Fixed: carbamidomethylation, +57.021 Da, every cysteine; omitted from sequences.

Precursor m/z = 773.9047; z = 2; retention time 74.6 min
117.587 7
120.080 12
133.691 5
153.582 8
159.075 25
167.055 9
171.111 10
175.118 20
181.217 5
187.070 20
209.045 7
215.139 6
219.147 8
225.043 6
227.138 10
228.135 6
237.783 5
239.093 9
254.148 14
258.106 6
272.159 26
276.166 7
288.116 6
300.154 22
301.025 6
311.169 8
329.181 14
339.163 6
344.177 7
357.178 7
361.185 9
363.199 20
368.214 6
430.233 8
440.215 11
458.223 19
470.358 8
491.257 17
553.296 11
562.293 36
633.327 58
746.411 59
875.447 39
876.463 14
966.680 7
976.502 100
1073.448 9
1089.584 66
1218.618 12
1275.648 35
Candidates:
* TGLGELTELAAQSTR	firm
PTMs: none; Elemental formula: C64H111N19O25; Monoisotopic mass: 1545.7999 Da; Mass error: -3.2 ppm; Matched intensity: 79%; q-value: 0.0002; Protein match: Uncharacterized protein (NITMOv2_3602, A0A0K2GGN5); Location: 30-44; Taxon: Nitrospira moscoviensis
Marked peaks: y1 175.12; y2 276.17; y3 363.20; y4 491.26; y5 562.29; y6 633.33; y7 746.41; y8 875.45; y9 976.50; y10 1089.58; y11 1218.62; y12 1275.65; b2 159.08; b3 272.16; b4 329.18; b5 458.22; b3-H2O 254.15; b4-H2O 311.17; b5-H2O 440.22; b6-H2O 553.30; internal GL 171.11; internal GE 187.07; internal LT 215.14; internal GLG 228.14; internal LGE 300.15; internal GLGE 357.18

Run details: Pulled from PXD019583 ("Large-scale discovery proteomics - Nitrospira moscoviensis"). Sample species: Nitrospira moscoviensis. Sample details: run type: fraction series; strain: M-1; genome: NZ_CP011801.1; material: cells; medium: NOB mineral salts medium with nitrite; setting: membrane bioreactor, steady state; extract: soluble protein fraction, high pH reversed-phase fractionated; fraction: high pH fraction 5. Digestion protease: trypsin. MS instrument: Q Exactive.